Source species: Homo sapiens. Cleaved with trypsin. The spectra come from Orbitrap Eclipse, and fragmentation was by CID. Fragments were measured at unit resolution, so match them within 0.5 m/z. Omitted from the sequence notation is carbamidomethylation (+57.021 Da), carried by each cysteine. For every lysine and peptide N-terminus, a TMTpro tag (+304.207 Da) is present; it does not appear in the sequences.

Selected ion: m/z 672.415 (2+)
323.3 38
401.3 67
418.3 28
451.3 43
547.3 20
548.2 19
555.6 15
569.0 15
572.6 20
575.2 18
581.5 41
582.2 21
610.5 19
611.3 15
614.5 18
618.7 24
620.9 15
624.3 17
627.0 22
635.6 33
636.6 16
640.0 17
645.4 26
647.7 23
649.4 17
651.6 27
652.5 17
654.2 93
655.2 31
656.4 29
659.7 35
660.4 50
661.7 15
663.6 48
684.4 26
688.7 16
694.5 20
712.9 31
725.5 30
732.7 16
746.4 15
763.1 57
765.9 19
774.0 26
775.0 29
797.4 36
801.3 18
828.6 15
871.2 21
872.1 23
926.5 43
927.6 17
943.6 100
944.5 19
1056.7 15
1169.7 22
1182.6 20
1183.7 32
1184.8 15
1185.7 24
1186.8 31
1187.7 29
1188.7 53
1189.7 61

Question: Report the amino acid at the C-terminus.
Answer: The residue is arginine (R).

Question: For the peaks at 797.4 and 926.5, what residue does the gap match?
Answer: Observed difference: 129.1. Matching residue: glutamate (E). Residue mass: 129.0.

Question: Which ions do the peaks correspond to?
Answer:
y3 401.3
y6 684.4
y7 797.4
y8 926.5
b1 418.3
b2 547.3
b3 660.4
b5 828.6
b6 943.6
b7 1056.7
b8 1169.7
precursor-H2O 2+ 663.6
y8 isotope 927.6
b6 isotope 944.5

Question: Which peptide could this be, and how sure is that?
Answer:
1. LELPADLLR: 99%

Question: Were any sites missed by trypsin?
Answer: Zero missed sites.